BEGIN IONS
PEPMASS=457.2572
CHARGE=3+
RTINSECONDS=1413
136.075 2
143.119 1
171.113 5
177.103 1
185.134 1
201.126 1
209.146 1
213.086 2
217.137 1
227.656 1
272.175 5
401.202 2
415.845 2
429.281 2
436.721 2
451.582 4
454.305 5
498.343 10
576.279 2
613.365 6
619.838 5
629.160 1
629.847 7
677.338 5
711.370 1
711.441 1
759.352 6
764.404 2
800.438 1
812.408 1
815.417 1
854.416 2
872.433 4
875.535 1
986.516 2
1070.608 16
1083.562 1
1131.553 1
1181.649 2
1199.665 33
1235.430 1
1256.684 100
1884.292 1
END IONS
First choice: LGEGRFPDLIPR (confidence 0.99)
Formula: C62H100N18O17
Mass error: -1.2 ppm
Cleavages seen: 6 of 11
Measured neutral mass: 1368.750 Da
Fragment ions:
mz,ion
143.119,a(2)
171.113,b(2)
272.175,y(2)
436.721,b(8)++
451.582,prec-NH3+++
498.343,y(4)
613.365,y(5)
619.838,y(11)-H2O++
854.416,b(8)-H2O
872.433,b(8)
1070.608,y(9)
1181.649,y(10)-H2O
1199.665,y(10)
1256.684,y(11)

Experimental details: Conditions of this sample: organism: Schwanniomyces etchellsii; strain: CECT 11406; material: yeast cells. For digestion, trypsin was used. Recorded on TripleTOF 6600+.